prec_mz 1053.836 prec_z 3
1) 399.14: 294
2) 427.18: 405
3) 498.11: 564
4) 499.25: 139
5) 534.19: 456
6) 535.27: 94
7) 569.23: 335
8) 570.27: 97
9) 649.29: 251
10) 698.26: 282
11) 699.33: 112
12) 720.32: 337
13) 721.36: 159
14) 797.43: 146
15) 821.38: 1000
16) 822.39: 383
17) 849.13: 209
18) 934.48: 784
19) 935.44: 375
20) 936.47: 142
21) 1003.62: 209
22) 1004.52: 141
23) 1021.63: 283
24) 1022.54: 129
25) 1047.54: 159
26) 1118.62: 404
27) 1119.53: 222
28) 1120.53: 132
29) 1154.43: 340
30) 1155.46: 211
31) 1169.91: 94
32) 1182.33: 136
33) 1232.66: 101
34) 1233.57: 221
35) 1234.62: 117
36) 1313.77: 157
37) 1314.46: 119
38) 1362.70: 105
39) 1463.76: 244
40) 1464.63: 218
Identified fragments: y(5) = 534.19, y(6) = 649.29, y(7) = 720.32, y(8) = 821.38, y(9) = 934.48, y(10) = 1047.54, y(11) = 1118.62, y(12) = 1233.57, y(13) = 1362.70, y(14) = 1463.76, y(19)^2 = 1003.62, y(22)^2 = 1182.33, b(4) = 427.18, b(5) = 498.11, b(6) = 569.23, b(7) = 698.26, b(8) = 797.43, b(11) = 1154.43, b(16)^2 = 849.13, b(19)^2 = 1021.63, b(22)^2 = 1169.91, b(25)^2 = 1313.77, a(4) or b(8)^2 = 399.14, b(5) 13C = 499.25, y(5) 13C = 535.27, b(6) 13C = 570.27, b(7) 13C = 699.33, y(7) 13C = 721.36, y(8) 13C = 822.39, y(9) 13C = 935.44, y(11) 13C = 1119.53, b(11) 13C = 1155.46, y(12) 13C = 1234.62, y(14) 13C = 1464.63
Peptide: [Gln->pyro-Glu]-QTDVAAEVKNDGKNQDTEDALLTADSAQTK (high)
Modifications: cyclisation to pyroglutamate on the N-terminus; Matched intensity: 93%; Backbone bonds with an ion: 16 of 29; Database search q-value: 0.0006; Protein match: Zinc finger protein 217 (ZNF217, O75362); Location: 526-555

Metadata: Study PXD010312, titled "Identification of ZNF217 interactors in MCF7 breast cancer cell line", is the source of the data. The sample originates from Homo sapiens. The study identifies chromatin-bound protein interactors of the transcription factor ZNF217 in the MCF7 breast cancer cell line using RIME (rapid immunoprecipitation mass spectrometry of endogenous proteins). Sample details: strain: MCF7; material: cells; treatment: pull-down with anti-ZNF217 antibody (RIME). The digest was prepared with trypsin. These are CID spectra acquired on LTQ Orbitrap. Fragment masses are of low resolution, good to about 0.5 m/z.